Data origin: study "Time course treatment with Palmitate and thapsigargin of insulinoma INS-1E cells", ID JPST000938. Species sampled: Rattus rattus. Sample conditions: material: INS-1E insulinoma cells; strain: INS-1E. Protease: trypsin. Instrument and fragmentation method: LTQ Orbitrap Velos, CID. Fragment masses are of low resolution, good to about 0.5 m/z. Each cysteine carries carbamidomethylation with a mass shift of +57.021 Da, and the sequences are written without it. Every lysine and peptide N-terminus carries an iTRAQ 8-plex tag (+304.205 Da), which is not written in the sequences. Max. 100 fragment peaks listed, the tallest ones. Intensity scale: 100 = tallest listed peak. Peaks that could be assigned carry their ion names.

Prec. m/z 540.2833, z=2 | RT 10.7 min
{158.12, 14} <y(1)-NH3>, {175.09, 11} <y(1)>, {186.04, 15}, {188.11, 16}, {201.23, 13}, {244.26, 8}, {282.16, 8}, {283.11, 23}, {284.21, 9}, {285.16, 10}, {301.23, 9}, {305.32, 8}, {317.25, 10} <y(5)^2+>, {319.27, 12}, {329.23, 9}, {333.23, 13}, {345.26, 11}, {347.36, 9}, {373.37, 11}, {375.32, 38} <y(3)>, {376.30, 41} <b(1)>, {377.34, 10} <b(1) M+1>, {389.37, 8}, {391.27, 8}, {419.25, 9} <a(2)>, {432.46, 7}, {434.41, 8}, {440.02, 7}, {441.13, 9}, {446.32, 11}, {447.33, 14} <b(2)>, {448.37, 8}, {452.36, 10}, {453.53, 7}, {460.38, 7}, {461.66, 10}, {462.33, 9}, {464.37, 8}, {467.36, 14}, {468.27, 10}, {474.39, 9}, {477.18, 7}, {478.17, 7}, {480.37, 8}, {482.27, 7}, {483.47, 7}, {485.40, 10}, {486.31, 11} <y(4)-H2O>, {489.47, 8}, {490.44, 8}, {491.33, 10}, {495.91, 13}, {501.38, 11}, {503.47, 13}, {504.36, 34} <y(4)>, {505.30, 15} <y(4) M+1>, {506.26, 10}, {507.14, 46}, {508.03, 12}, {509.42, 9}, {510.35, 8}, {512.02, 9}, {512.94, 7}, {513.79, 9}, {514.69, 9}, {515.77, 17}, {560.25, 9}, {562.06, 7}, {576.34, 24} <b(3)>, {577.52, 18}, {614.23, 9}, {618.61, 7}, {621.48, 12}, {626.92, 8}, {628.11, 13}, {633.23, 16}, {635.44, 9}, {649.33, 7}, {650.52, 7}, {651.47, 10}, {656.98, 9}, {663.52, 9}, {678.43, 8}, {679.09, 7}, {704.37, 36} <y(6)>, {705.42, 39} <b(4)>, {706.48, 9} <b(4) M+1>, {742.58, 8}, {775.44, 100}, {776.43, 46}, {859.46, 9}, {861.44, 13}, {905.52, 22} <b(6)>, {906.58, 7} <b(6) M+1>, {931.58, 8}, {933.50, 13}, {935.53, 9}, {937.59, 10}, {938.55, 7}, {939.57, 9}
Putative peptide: AAEEAER (98%)
PTMs: only the fixed ones
Theoretical neutral mass: 1078.5562 Da
Bond coverage: 5 of 6
Precursor neutral mass: 1078.552 Da
Order not shown by the fragments: A5-E6